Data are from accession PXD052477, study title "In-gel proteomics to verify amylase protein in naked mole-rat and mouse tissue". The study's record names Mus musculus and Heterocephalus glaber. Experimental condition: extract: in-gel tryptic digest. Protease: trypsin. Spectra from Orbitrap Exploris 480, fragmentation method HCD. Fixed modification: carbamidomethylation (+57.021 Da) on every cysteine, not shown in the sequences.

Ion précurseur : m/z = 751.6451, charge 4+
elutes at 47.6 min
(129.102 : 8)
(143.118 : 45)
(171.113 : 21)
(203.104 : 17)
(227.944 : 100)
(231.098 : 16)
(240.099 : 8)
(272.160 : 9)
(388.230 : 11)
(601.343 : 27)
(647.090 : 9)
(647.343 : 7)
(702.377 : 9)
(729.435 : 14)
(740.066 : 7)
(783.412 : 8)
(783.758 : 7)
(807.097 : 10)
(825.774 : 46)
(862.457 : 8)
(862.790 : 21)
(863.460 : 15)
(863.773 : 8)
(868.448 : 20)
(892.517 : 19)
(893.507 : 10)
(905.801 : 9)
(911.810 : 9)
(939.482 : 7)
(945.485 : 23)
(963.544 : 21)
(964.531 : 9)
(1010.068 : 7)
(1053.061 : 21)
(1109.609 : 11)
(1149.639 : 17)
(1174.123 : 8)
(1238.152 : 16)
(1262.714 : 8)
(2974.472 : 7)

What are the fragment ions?
388.230 y4
601.343 y6 +NV
729.435 y7 +K
892.517 y8 +Y
963.544 y9 +A
1149.639 y11 +SV
1262.714 y12 +L
1053.061 y19(2+)
702.377 y19(3+)
1109.609 y20(2+) +L
740.066 y20(3+)
1174.123 y21(2+) +E
1238.152 y23(2+) +GA
825.774 y23(3+)
868.448 y24(3+) +Q
171.113 b2 +AV
272.160 b3 +T
905.801 b25(3+)
143.118 a2
203.104 internal-TE-CO
231.098 internal-TE

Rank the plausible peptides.
AVTEQGAELSNEERNLLSVAYKNVVGGR (confident)

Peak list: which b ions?
b2, b3 and b25.

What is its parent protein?
14-3-3 protein theta (Ywhaq, P68254, Mus musculus), residues 28 to 55 (not unique: other genes encoding it, 1).

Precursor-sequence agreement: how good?
Error in ppm: +3.0 (calculated m/z 751.6428).

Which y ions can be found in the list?
y4, y6, y7, y8, y9, y11, y12, y19, y20, y21, y23 and y24.